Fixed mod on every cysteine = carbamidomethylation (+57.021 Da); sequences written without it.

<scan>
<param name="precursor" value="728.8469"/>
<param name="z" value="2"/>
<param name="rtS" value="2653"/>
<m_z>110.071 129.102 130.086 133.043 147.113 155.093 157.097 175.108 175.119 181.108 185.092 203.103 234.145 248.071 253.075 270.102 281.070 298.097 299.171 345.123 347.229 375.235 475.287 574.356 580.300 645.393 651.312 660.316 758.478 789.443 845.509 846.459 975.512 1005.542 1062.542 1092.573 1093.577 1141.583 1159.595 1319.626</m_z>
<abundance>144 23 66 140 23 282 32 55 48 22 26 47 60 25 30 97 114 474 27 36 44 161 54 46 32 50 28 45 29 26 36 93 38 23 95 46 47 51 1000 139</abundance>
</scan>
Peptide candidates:
  HCPSEGSVLDSLR (very strong, 99%)
PTMs: only the fixed ones | Chemical formula: C59H97N19O22S | Calculated monoisotopic mass: 1455.6776 Da | Error: +1.1 ppm | Intensity explained: 68% | Protein's organism: Homo sapiens | Precursor neutral mass: 1455.679 Da
Ions assigned: y11 (1159.595) | b2 (298.097) | y3 (375.235) | H immonium (110.071) | C(cam) immonium (133.043) | y12 (1319.626) | a2 (270.102) | y10 (1062.542) | y11-H2O (1141.583) | y1 (175.119) | y12^2 (660.316) | y9 (975.512) | internal CPS (345.123) | y11^2 (580.300) | internal PS-CO (157.097) | y12-H2O^2 (651.312) | y7 (789.443) | internal PS (185.092)

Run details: The sample was prepared from Homo sapiens. Experimental condition: clinical group: histologically normal; time: adult; material: retina; extract: basic reversed-phase peptide fractionation; method: basic reversed-phase fractionation, LTQ Orbitrap Elite; fraction: 07. The protease used was trypsin. Fragmentation type: HCD.